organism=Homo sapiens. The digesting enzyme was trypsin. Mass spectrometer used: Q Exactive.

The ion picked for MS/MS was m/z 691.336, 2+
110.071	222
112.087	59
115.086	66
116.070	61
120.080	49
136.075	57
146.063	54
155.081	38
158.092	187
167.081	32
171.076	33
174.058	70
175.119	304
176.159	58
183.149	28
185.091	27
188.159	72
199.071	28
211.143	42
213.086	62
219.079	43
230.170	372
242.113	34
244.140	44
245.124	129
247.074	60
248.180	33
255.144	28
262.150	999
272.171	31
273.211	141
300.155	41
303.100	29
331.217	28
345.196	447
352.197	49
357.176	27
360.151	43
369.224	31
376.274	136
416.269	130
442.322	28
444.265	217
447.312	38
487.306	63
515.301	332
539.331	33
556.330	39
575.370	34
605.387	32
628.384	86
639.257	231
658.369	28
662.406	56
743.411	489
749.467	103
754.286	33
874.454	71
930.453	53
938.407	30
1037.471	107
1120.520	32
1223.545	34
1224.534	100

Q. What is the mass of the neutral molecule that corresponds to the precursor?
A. 1380.657 Da, which is the difference m/z − 1.00728 multiplied by 2.

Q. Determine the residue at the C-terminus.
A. Arginine [R].

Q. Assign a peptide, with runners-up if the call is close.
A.
* [TMT6plex]-DVAIDMMDSR (prob. 0.99)

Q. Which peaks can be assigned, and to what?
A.
y_1 175.12
y_2 262.15
y_5 639.26
y_6 754.29
y_8 938.41
y_9 1037.47
b_1 345.20
b_2 444.27
b_3 515.30
b_4 628.38
b_5 743.41
b_6 874.45
b_8 1120.52
y_1-NH3 158.09
y_2-H2O 244.14
y_2-NH3 245.12
y_3-NH3 360.15
a_2 416.27
a_3 487.31
internal DM-CO 219.08
internal DM 247.07
internal AID 300.16
immonium R-NH3 112.09
whole tag 230.17

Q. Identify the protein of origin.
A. Syntaxin-5 (STX5, Q13190), residues 242 to 251.

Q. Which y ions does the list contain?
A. y1, y2, y5, y6, y8 and y9.

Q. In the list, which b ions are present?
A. b1, b2, b3, b4, b5, b6 and b8.

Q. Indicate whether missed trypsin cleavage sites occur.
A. Zero missed sites.